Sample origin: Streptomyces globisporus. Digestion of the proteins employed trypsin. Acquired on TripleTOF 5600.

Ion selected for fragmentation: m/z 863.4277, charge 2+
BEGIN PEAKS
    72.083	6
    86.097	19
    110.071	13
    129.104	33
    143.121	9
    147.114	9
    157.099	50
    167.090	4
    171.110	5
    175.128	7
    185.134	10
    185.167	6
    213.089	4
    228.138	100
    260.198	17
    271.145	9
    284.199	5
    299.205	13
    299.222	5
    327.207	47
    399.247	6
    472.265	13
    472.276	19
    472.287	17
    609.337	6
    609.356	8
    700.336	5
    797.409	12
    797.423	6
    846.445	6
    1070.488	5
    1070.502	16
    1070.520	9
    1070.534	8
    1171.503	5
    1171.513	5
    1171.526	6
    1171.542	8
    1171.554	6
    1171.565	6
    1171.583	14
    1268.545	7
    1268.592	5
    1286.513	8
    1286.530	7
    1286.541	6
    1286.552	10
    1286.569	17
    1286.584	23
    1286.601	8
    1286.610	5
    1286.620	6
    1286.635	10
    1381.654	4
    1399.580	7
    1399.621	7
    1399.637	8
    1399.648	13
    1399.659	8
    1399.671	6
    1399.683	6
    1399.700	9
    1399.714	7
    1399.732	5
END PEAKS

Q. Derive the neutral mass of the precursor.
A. 1724.841 Da, which is the difference m/z − 1.00728 multiplied by 2.

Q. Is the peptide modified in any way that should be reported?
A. Yes, the peptide is modified: carbamylation on the N-terminus.

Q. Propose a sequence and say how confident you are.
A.
1) (carb)-IAVLDTGTDSTHPDLK - 90%

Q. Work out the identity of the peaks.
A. 228.138 -> b2, 157.099 -> b1, 327.207 -> b3, 129.104 -> a1, 1286.584 -> y12, 472.276 -> y4, 86.097 -> immonium L/I, 260.198 -> y2, 299.205 -> a3, 110.071 -> immonium H, 797.409 -> y7, 147.114 -> y1, 1070.520 -> y10, 1171.554 -> y11, 72.083 -> immonium V, 609.337 -> y5, 1399.671 -> y13, 1268.592 -> y12-H2O, 284.199 -> int(AVL), 700.336 -> y13++, 213.089 -> int(PD), 1381.654 -> y13-H2O

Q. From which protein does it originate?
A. Peptidase S8 and S53, subtilisin, kexin, sedolisin (SGL43_05262, A0ABM9H3L1), residues 236 to 251.

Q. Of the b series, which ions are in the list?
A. b1, b2 and b3.